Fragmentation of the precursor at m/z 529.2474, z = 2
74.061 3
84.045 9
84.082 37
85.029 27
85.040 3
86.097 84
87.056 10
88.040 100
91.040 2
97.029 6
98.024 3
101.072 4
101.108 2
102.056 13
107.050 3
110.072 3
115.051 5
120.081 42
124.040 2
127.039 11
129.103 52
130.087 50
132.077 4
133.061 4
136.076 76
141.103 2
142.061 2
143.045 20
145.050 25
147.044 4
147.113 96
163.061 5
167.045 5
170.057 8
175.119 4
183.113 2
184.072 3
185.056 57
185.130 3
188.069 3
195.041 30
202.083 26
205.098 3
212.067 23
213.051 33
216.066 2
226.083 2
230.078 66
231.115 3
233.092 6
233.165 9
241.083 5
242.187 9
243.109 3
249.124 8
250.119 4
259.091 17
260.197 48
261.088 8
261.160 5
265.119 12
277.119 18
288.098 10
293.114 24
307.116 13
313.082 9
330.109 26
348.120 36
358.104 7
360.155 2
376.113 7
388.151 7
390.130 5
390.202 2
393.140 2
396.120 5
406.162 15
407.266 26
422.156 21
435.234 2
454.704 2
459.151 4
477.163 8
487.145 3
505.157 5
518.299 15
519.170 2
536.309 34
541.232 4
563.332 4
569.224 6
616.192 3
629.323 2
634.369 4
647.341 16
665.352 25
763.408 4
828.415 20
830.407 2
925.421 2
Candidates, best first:
  DNYEEFLK, probability 0.99
Calculated mass: 1056.4764 Da | Explained intensity: 71% | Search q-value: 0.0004 | Protein: Putative Nitrite oxidoreductase, cytochrome c containing membrane subunit (NITMOv2_3640, A0A0K2GHE3) | Taxon: Nitrospira moscoviensis | Residues whose order the peaks leave open: D1-N2
Peaks accounted for: {"84.045": "Imm-E-H2O", "84.082": "Imm-K-NH3", "86.097": "Imm-L/I", "87.056": "Imm-N", "88.040": "a1", "101.108": "Imm-K", "102.056": "Imm-E", "120.081": "Imm-F", "129.103": "y1-H2O", "130.087": "y1-NH3", "136.076": "Imm-Y", "147.113": "y1", "202.083": "a2", "212.067": "b2-H2O", "213.051": "b2-NH3", "230.078": "b2", "233.165": "internal-FL-CO", "241.083": "internal-EE-H2O", "242.187": "y2-H2O", "249.124": "internal-EF-CO", "259.091": "internal-EE", "260.197": "y2", "261.160": "internal-FL", "265.119": "internal-YE-CO", "277.119": "internal-EF", "293.114": "internal-YE", "376.113": "b3-NH3", "388.151": "internal-EEF-H2O", "390.202": "internal-EFL", "393.140": "b3", "406.162": "internal-EEF", "407.266": "y3", "422.156": "internal-YEE", "505.157": "b4-NH3", "518.299": "y4-H2O", "536.309": "y4", "569.224": "internal-YEEF", "647.341": "y5-H2O", "665.352": "y5", "828.415": "y6"}

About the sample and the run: Species: Nitrospira moscoviensis. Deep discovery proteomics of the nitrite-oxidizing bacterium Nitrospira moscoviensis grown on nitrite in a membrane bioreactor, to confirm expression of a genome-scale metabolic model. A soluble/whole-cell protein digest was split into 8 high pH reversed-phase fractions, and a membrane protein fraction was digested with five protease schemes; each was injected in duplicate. Conditions of this sample: strain: M-1; genome: NZ_CP011801.1; material: cells; medium: NOB mineral salts medium with nitrite; setting: membrane bioreactor, steady state; extract: membrane protein fraction (DDM solubilised). Enzyme: trypsin. These spectra were measured on Q Exactive.